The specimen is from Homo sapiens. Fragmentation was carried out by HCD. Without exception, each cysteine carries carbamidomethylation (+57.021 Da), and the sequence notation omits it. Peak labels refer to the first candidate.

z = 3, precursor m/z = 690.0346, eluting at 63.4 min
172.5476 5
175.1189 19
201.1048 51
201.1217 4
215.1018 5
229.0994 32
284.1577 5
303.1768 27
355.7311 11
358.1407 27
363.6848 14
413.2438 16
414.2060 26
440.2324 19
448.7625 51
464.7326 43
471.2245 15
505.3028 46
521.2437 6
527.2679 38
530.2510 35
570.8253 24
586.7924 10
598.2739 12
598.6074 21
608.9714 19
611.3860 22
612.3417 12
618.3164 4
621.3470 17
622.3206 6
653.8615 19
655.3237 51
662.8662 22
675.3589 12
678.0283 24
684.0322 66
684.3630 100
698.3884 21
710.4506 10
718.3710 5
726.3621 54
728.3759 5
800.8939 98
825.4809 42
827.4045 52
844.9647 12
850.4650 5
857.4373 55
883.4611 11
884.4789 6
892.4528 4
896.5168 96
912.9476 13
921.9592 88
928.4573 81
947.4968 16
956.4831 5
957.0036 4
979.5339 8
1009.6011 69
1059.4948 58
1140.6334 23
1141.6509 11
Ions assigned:
175.12 → y1 +R
303.18 → y2 +Q
440.23 → y3 +H
527.27 → y4 +S
655.32 → y5 +Q
726.36 → y6 +A
363.68 → y6^2+
827.40 → y7 +T
414.21 → y7^2+
928.46 → y8 +T
464.73 → y8^2+
1059.49 → y9 +M
530.25 → y9^2+
586.79 → y10^2+ +I
622.32 → y11^2+ +A
611.39 → b5
710.45 → b6 +V
355.73 → b6^2+
825.48 → b7 +D
413.24 → b7^2+
896.52 → b8 +A
448.76 → b8^2+
1009.60 → b9 +I
505.30 → b9^2+
1140.63 → b10 +M
570.83 → b10^2+
621.35 → b11^2+ +T
883.46 → b16^2+
947.50 → b17^2+ +Q
521.24 → y9-H2O^2+
612.34 → b11-H2O^2+
662.87 → b12-H2O^2+
698.39 → b13-H2O^2+
684.03 → prec-H2O^3+
684.36 → prec-NH3^3+
215.10 → VD internal
Top hit: RIIEVVDAIMTTAQSHQR, probability 99%
Modifications: none
Theoretical neutral mass: 2067.0895 Da
Precursor error: -3.6 ppm
Matched intensity: 68%
Backbone bonds with an ion: 13 of 17
From protein: ATP-dependent 6-phosphofructokinase, platelet type (PFKP, Q01813)
Position in protein: 193-210
Species: Homo sapiens
Residues the ladder does not order: R1-V5